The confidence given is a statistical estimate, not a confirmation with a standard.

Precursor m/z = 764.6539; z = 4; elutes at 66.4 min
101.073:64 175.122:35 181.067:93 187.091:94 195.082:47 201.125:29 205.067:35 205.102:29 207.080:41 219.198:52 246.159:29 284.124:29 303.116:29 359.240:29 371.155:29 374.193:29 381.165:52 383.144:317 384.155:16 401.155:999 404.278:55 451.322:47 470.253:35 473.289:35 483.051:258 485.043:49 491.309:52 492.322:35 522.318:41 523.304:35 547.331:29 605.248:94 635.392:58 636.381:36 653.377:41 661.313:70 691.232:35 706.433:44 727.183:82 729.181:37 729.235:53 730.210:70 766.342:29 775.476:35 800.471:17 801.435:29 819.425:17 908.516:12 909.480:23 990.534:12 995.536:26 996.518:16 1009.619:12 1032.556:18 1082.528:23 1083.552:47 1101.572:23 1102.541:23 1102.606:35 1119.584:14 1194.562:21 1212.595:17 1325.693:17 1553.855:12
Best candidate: (+304.21)-VSPETVDSVIMGNVLQSSSDAIYLAR, 90%
PTMs: an iTRAQ 8-plex tag on the N-terminus
Theoretical neutral mass: 3054.5850 Da
Bonds covered: 10 of 25
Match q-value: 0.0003
Protein match: 3-ketoacyl-CoA thiolase, mitochondrial (ACAA2, P42765)
Measured neutral mass: 3054.586 Da
Order taken from the database: P3-D7, V9-Q16, S17-D20, I22-Y23
Explained peaks: 175.122 [y1+], 246.159 [y2+], 359.240 [y3+], 404.278 [b1+], 491.309 [b2+], 635.392 [y5+], 706.433 [y6+], 1032.556 [b7+], 1082.528 [y10+], 1101.572 [b8-H2O+], 1119.584 [b8+]

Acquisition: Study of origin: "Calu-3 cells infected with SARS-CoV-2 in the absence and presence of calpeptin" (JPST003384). Derived from Homo sapiens. Experimental condition: strain: Calu-3; material: cells. Proteolysis: trypsin. The mass spectrometer was TripleTOF 5600.